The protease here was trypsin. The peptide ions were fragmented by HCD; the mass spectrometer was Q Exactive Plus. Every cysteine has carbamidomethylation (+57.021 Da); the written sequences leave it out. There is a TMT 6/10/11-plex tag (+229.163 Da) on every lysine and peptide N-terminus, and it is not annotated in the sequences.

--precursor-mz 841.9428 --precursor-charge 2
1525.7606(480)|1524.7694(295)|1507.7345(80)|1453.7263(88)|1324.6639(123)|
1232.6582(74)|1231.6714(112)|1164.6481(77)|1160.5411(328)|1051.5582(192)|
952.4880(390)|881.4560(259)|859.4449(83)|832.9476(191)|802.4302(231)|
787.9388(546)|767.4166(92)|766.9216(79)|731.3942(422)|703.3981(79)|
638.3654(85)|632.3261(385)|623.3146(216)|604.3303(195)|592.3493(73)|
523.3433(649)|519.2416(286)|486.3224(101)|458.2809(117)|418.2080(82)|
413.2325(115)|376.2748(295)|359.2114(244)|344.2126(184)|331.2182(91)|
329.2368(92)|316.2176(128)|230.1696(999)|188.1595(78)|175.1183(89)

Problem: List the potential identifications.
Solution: ECLVAGGEDFK 99%

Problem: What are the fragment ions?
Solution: 376.27: y(1), 523.34: y(2), 638.37: y(3), 767.42: y(4), 881.46: y(6), 952.49: y(7), 1051.56: y(8), 1164.65: y(9), 1324.66: y(10), 359.21: b(1), 519.24: b(2), 632.33: b(3), 731.39: b(4), 802.43: b(5), 859.44: b(6), 1160.54: b(9), 331.22: a(1), 604.33: a(3), 703.40: a(4), 230.17: whole tag

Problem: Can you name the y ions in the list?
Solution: y1, y2, y3, y4, y6, y7, y8, y9 and y10.

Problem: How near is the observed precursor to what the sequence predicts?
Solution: A theoretical m/z of 841.9448 puts the error at -2.4 ppm.